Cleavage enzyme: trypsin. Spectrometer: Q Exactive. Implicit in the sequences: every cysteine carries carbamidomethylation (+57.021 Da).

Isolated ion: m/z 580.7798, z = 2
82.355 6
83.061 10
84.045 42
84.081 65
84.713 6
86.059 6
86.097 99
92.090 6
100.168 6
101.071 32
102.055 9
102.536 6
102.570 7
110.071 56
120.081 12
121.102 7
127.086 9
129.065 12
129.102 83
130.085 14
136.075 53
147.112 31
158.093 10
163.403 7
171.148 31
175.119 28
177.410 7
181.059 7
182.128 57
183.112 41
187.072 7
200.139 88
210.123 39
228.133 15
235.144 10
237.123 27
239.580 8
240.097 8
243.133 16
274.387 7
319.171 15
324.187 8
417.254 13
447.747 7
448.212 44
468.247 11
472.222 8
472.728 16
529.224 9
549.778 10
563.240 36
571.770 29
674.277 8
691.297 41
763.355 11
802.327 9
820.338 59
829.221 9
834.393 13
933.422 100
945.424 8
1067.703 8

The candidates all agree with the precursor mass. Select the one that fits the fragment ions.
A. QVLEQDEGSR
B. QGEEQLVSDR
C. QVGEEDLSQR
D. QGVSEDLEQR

Answer: A, QVLEQDEGSR.

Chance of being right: 99%
Peak assignments: y8 933.42, immonium L/I 86.10, a2 200.14, y7 820.34, y4 448.21, immonium E-H2O 84.05, y6 691.30, b2-H2O 210.12, y5 563.24, a1 101.07, p-H2O^2+ 571.77, y1 175.12, int(LE) 243.13, y3 319.17, b2 228.13, y1-NH3 158.09, immonium E 102.06, y7-H2O 802.33, y6-NH3 674.28, b3-NH3 324.19, int(EG) 187.07